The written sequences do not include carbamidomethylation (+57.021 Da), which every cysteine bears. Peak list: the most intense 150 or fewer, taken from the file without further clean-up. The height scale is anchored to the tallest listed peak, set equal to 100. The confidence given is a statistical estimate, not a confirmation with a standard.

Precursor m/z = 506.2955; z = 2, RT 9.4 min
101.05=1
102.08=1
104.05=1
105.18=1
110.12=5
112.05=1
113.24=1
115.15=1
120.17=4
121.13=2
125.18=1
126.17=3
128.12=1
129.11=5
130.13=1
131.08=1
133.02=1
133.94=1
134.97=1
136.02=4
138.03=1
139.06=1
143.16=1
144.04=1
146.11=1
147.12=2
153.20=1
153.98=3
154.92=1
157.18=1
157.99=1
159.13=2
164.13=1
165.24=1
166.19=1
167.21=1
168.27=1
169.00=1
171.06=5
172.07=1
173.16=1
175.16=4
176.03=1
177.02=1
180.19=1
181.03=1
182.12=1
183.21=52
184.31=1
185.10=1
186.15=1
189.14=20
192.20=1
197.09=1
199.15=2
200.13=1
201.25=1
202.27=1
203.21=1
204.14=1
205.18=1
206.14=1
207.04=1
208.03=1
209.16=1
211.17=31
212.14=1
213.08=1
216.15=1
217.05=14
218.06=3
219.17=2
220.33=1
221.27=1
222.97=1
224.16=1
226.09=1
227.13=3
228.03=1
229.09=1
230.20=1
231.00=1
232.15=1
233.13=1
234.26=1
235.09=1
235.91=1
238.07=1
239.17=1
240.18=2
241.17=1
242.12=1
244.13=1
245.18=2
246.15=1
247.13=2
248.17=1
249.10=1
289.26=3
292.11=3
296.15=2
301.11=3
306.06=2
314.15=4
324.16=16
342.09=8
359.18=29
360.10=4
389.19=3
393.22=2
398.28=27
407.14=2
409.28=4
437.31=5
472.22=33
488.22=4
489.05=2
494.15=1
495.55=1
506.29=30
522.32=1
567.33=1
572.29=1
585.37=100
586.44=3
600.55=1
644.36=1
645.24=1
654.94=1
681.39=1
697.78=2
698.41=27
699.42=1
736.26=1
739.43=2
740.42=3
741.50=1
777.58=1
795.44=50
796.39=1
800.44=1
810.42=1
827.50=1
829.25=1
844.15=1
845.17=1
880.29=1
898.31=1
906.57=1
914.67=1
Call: SEPILLPSR - secure
Bond coverage: 6 of 8 | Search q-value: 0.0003 | Order taken from the database: S1-E2, P7-S8
Peaks accounted for: 175.16: y1; 189.14: a2; 199.15: b2-H2O; 217.05: b2; 296.15: b3-H2O; 314.15: b3; 342.09: y3-NH3; 359.18: y3; 360.10: y3 13C; 398.28: y7^2; 409.28: b4-H2O; 472.22: y4; 585.37: y5; 586.44: y5 13C; 698.41: y6; 699.42: y6 13C; 795.44: y7; 796.39: y7 13C

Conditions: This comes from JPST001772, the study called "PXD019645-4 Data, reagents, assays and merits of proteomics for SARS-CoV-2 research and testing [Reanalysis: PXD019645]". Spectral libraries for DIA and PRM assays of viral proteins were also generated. enzyme=trypsin. The instrument was Orbitrap Fusion Lumos. Low-resolution MS/MS; allow 0.5 m/z on fragment masses.